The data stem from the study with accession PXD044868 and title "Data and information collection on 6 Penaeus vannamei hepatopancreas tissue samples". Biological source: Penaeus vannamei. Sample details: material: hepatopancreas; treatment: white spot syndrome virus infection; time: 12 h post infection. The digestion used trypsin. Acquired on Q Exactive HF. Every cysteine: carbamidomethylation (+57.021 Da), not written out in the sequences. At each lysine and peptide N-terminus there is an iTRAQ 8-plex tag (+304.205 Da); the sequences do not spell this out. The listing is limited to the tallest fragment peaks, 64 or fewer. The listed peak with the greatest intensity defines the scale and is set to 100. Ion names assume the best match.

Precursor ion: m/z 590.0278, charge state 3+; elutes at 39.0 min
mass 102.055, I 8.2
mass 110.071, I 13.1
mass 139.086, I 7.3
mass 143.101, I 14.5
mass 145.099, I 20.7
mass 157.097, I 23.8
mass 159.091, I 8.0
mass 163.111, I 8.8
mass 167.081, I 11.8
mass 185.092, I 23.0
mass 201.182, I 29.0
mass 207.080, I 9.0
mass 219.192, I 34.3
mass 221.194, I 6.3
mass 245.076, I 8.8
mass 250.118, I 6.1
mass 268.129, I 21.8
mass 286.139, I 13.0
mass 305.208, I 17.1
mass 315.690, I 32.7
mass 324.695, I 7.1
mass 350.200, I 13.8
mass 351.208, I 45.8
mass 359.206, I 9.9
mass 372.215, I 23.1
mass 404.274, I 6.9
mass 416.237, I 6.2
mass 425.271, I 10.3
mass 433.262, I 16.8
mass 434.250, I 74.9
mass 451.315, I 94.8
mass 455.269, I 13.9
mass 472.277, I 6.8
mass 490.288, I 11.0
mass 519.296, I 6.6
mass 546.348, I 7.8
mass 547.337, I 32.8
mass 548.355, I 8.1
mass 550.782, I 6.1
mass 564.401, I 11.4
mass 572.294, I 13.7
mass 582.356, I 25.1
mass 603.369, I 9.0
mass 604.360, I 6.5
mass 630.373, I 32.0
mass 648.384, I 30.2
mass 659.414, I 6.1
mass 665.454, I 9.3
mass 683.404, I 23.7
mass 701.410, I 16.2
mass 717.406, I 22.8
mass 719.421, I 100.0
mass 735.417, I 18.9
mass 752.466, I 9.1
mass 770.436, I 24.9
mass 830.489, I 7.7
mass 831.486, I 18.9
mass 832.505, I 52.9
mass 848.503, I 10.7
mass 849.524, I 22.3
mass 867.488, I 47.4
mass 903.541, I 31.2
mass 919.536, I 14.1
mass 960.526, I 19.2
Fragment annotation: 451.315: y(1) +K | 564.401: y(2) +I | 665.454: y(3) +T | 849.524: y(5) +PS | 425.271: y(5)^2 | 434.250: b(1) +E | 547.337: b(2) +I | 648.384: b(3) +T | 735.417: b(4) +S | 848.503: b(5) +L | 919.536: b(6) +A | 832.505: y(5)-NH3 | 903.541: y(6)-NH3 | 630.373: b(3)-H2O | 717.406: b(4)-H2O | 830.489: b(5)-H2O | 268.129: int(PST-H2O) | 286.139: int(PST) | 102.055: Imm-E
Plausible peptides: {"EITSLAPSTIK": "65%", "EITSLAPSTLK": "35%"}
These differ only by I and L, which have the same mass.